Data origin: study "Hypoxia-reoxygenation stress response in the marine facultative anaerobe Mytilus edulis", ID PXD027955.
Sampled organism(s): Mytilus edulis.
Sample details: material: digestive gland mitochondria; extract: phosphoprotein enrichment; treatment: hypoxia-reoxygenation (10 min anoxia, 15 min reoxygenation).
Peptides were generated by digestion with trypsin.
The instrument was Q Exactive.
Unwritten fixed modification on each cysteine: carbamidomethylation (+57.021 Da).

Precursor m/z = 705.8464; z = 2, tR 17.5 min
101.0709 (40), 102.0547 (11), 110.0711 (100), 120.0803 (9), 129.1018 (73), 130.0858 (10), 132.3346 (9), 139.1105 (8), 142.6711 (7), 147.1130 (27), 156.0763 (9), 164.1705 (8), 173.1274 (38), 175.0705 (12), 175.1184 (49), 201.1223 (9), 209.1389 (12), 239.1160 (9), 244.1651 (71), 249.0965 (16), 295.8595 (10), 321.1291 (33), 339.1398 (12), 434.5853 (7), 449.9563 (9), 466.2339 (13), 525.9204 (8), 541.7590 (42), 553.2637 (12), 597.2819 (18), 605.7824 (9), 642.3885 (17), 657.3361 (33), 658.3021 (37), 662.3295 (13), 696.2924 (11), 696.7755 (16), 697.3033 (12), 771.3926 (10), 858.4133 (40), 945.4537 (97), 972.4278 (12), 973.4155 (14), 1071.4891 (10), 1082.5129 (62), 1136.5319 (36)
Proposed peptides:
1. SLQHSSLCVSHR	very high
PTMs: only the fixed ones
Chemical formula: C57H95N21O19S
Calculated mass: 1409.6834 Da
Precursor error: -3.6 ppm
Observed mass: 1409.678 Da
Assignments:
101.0709  Imm-Q
110.0711  Imm-H
173.1274  a2
175.0705  int SS
175.1184  y1
201.1223  b2
466.2339  b4
541.7590  y9 2+
553.2637  b5
597.2819  y10-NH3 2+
605.7824  y10 2+
658.3021  y5
662.3295  y11 2+
771.3926  y6
858.4133  y7
945.4537  y8
1082.5129  y9